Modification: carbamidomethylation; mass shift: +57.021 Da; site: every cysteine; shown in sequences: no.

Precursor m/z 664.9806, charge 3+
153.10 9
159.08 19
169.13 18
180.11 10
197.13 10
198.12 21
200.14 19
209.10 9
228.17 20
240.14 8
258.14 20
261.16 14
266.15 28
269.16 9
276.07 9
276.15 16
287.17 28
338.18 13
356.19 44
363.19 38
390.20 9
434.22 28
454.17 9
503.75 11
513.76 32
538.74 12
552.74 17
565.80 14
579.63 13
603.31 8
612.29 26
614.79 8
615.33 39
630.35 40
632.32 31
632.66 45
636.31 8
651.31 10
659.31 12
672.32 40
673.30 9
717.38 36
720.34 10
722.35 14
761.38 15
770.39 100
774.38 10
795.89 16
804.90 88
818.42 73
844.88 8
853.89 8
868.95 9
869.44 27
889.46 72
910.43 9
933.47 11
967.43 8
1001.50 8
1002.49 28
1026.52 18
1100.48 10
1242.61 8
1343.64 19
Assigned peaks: 276.15 = y2 | 363.19 = y3 | 434.22 = y4 | 630.35 = y6 | 717.38 = y7 | 818.42 = y8 | 889.46 = y9 | 1026.52 = y10 | 513.76 = y10^2 | 1343.64 = y13 | 672.32 = y13^2 | 770.39 = y15^2 | 612.29 = y17^3 | 159.08 = b2 | 287.17 = b3 | 454.17 = b4 | 552.74 = b10^2 | 258.14 = y2-H2O | 209.10 = y4-NH3^2 | 761.38 = y15-H2O^2 | 804.90 = y16-H3PO4^2 | 844.88 = y16-H2O^2 | 868.95 = y17-H3PO4^2 | 269.16 = b3-H2O | 356.19 = b4-H3PO4 | 869.44 = b9-H3PO4 | 503.75 = b10-H3PO4^2 | 632.32 = precursor-H3PO4^3 | 659.31 = precursor-NH3^3 | 169.13 = internal-PV-CO | 197.13 = internal-PV | 200.14 = internal-AK | 651.31 = internal-PVTSEH | 632.66 = precursor-H3PO4^3 iso1
Best match: SAKS[Phospho]PVTSEHATSPVASEK
Estimated probability: 0.99
Modifications: phosphorylation on S4
Molecular formula: C80H134N23O34P
Monoisotopic mass: 1991.9201 Da
Mass error: -0.1 ppm
Explained intensity: 72%
Cleavages seen: 12 of 18
Protein match: Neurofilament protein (NF220, Q25388)
Measured neutral mass: 1991.920 Da
Stretches of unproven order: S1-A2, P5-V6, T7-E9, P14-V15, E18-K19

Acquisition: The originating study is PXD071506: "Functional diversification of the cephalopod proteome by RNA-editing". Species in the dataset: Homo sapiens and Doryteuthis pealeii. Protease for the digest: trypsin. MS instrument: Orbitrap Exploris 480 | fragmentation: HCD.